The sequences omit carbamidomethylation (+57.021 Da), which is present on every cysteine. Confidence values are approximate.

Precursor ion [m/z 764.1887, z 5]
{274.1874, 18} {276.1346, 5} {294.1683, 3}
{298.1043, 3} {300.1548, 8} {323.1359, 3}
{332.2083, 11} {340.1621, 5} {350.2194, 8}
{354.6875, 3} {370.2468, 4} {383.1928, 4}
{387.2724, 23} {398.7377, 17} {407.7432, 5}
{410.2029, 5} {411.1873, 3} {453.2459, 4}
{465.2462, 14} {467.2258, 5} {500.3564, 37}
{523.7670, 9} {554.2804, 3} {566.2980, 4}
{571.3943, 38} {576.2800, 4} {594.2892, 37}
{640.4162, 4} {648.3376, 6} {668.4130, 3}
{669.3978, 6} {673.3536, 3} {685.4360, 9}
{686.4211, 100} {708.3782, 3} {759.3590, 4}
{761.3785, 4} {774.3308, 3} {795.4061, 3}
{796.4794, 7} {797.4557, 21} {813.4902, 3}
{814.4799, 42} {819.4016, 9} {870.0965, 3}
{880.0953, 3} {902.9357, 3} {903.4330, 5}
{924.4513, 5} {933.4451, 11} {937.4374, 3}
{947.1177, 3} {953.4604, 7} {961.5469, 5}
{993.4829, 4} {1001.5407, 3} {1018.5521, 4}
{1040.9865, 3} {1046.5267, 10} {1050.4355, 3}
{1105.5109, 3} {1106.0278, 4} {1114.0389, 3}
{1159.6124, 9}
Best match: HLVDEPQNLIKQNCDQFEKLGEYGFQN[Deamidated]ALIVR
Match confidence: highly likely
Modified residues: deamidation on N27
Theoretical neutral mass: 3815.8941 Da
Explained intensity: 77%
Cleavages seen: 15 of 31
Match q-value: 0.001
Source protein: Albumin (ALB, P02769)
Residues: 402-433
Taxon: Bos taurus
Stretches of unproven order: H1-V3, P6-Q7, K11-D15, Q16-G24, V31-R32
Ions assigned: 274.19 y2+, 276.13 internal QF, 300.15 internal LGE, 332.21 b3-H2O+, 340.16 internal PQN, 350.22 b3+, 370.25 y3-NH3+, 387.27 y3+, 407.74 y7++, 410.20 b7++, 453.25 internal PQNL, 465.25 b4+, 467.23 b8++, 500.36 y4+, 523.77 b9++, 566.30 a5+, 571.39 y5+, 576.28 b5-H2O+, 594.29 b5+, 669.40 y6-NH3+, 686.42 y6+, 797.46 y7-NH3+, 814.48 y7+, 819.40 b7+, 902.94 b15++, 903.43 b15++ M+1, 933.45 b8+, 961.55 y8+, 1001.54 y9-NH3+, 1046.53 b9+, 1159.61 b10+

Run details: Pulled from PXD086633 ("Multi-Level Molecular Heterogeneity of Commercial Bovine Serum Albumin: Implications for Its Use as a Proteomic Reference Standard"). The sample was taken from Bos taurus. Recorded for this sample: material: commercial serum albumin preparation; commercial source: VWR; extract: reduced, carbamidomethylated, trypsin digest. Peptides were generated by digestion with trypsin. How were the spectra acquired? On Q Exactive, using HCD.